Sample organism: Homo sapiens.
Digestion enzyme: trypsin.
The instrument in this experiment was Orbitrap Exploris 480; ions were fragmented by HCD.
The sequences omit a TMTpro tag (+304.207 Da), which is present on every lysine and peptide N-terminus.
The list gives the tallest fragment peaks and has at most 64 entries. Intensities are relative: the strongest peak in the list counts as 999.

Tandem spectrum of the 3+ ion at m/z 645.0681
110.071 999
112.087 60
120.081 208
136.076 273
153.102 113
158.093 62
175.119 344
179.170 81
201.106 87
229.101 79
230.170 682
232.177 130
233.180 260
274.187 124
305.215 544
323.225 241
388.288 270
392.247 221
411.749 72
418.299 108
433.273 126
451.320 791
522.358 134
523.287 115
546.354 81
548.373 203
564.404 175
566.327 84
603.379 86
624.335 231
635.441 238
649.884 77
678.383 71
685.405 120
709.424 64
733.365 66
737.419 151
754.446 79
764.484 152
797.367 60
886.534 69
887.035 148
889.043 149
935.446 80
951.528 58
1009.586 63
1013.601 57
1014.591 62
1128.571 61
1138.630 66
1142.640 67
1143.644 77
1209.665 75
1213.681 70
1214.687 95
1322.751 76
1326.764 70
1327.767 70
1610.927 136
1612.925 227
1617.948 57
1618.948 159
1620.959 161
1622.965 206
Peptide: SMTLKEAIK
Confidence: very strong
Modifications: only the fixed ones | Formula: C68[13C]21H156N14[15N]6O23S | Calculated mass: 1932.1900 Da | Mass error: -3.9 ppm | Explained intensity: 28% | Bonds covered: 8 of 8 | From protein: Proteasome subunit alpha type-5 (PSMA5, P28066) | Taxon: Homo sapiens | Measured neutral mass: 1932.182 Da
Assigned peaks:
ion	m/z
y1	451.32
y2	564.40
y3	635.44
y4	764.48
b1	392.25
b2	523.29
b3	624.34
b4	737.42
b6(2+)	649.88
b7(2+)	685.41
a4	709.42
tag ion	305.22